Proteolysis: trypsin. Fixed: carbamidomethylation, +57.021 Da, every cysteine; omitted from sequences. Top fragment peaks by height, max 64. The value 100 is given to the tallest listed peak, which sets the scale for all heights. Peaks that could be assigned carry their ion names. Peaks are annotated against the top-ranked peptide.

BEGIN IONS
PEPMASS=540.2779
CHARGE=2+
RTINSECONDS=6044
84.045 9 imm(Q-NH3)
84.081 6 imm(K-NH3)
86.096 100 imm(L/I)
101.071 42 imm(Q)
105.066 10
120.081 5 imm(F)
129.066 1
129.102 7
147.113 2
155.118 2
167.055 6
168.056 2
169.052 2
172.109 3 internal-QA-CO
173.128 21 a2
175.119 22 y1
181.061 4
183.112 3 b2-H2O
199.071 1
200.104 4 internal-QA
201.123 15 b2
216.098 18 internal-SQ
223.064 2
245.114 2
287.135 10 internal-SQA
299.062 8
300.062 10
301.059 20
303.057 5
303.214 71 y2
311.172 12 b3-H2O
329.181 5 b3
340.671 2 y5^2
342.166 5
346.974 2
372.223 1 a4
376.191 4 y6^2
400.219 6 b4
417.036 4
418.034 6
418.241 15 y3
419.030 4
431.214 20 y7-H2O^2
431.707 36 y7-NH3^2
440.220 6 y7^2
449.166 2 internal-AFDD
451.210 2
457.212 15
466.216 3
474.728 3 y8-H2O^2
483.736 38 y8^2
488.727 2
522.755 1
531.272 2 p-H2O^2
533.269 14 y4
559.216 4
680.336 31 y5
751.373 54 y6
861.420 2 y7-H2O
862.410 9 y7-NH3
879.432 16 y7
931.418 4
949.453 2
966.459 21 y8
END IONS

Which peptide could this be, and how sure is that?
ISQAFDDKR (very strong)

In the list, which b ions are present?
b2, b3 and b4.

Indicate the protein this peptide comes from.
R4 protein (HPATCC43504_01427, A0AAD1DCH4, Helicobacter pylori), residues 68 to 76; number of other genes with the same peptide: 26.

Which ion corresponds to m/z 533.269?
The ion y4 accounts for m/z 533.269: the last 4 residues (DDKR), charge 1+.